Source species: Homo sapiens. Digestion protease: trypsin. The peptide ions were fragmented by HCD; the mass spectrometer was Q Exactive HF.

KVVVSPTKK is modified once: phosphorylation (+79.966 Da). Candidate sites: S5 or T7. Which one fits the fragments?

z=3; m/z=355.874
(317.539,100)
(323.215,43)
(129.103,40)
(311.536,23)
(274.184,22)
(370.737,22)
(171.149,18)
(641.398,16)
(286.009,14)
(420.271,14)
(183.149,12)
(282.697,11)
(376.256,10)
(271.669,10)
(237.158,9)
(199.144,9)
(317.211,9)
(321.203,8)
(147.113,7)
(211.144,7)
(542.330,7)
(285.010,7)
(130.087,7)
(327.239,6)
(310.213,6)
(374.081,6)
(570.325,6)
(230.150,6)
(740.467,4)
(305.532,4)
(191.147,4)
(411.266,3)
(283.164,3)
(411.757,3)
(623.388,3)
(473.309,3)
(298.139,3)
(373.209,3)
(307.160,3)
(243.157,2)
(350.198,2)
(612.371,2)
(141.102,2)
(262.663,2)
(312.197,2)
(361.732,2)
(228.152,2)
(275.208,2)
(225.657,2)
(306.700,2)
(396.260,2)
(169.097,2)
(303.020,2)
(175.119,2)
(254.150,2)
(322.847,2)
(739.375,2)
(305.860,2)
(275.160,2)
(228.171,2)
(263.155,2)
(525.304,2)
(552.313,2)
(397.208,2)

The modification resides on S5; written in full, KVVVS[+79.9663]PTKK. The ion evidence from y4^2 at 237.158, y3 at 376.256 and y4 at 473.309 matches a modified S5 and not a modification on T7.

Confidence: 99%
Interpreted peaks:
147.11	y1
275.21	y2
376.26	y3
473.31	y4
237.16	y4^2
739.38	y6
228.17	b2
327.24	b3
129.10	y1-H2O
130.09	y1-NH3
228.15	y4-H2O^2
542.33	y5-H3PO4
271.67	y5-H3PO4^2
641.40	y6-H3PO4
321.20	y6-H3PO4^2
740.47	y7-H3PO4
370.74	y7-H3PO4^2
420.27	y8-H3PO4^2
211.14	b2-NH3
310.21	b3-NH3
411.27	b8-H3PO4^2
323.22	prec-H3PO4^3
350.20	prec-NH3^3